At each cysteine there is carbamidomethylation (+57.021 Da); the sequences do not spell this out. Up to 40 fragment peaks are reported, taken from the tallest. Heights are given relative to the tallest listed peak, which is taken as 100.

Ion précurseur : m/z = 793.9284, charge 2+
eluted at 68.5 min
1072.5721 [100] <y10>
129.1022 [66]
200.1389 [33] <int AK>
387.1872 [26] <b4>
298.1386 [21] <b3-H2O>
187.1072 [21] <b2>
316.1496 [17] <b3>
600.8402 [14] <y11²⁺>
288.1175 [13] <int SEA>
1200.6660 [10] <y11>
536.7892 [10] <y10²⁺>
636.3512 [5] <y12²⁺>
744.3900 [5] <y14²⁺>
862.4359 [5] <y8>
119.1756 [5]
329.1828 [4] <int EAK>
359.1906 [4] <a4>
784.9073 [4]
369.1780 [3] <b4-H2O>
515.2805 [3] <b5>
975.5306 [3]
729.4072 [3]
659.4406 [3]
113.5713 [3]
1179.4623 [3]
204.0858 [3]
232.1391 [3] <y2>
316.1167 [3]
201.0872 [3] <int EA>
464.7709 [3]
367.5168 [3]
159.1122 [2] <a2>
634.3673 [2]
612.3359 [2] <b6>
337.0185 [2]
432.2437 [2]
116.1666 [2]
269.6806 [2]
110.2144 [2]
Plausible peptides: {"VSEAKPITNQLSSGR": "99%"}
Calculated mass: 1585.8424 Da
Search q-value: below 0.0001
Measured neutral mass: 1585.842 Da
Stretches of unproven order: T8-S13, G14-R15

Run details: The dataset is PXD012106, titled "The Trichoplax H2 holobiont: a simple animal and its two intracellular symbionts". Sampled organism(s): Trichoplax sp. H2. Proteolytic enzyme: trypsin. Instrument = Q Exactive; fragmentation = HCD.